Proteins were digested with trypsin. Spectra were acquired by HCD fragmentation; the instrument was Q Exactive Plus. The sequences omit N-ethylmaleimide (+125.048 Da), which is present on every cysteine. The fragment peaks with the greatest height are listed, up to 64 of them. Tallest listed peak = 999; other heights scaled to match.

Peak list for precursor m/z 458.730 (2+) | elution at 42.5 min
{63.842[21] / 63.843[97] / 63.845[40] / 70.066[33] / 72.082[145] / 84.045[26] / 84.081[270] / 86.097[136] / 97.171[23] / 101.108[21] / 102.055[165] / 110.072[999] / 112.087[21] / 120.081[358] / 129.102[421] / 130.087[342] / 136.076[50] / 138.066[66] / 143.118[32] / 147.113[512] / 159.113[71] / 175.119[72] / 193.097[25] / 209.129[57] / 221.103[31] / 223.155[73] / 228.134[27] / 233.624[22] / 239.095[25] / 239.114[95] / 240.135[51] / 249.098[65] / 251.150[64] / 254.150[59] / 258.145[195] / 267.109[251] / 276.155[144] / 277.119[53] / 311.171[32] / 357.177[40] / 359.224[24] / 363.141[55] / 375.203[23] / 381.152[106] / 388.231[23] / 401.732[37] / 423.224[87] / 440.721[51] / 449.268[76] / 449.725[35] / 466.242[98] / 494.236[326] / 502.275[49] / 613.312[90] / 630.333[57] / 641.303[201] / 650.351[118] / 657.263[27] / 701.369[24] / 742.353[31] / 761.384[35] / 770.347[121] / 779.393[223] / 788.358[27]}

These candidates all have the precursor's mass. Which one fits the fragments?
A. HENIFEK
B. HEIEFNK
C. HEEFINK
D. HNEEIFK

HENIFEK, candidate A. Matched b and y ions: 10 for A, 5 for B, 5 for C and 4 for D.

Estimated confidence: 99%
Ion assignments:
mz,ion
84.045,imm(E-18)
84.081,imm(K-17)
86.097,imm(L/I)
101.108,imm(K)
102.055,imm(E)
110.072,imm(H)
120.081,imm(F)
129.102,y1-18
130.087,y1-17
147.113,y1
228.134,internal NI
239.114,a2
249.098,b2-18
258.145,y2-18
267.109,b2
276.155,y2
277.119,internal FE
357.177,internal ENI
363.141,b3-18
375.203,internal NIF
381.152,b3
423.224,y3
449.725,precursor-18^2
466.242,a4
494.236,b4
613.312,a5
641.303,b5
650.351,y5
742.353,a6
761.384,y6-18
770.347,b6
779.393,y6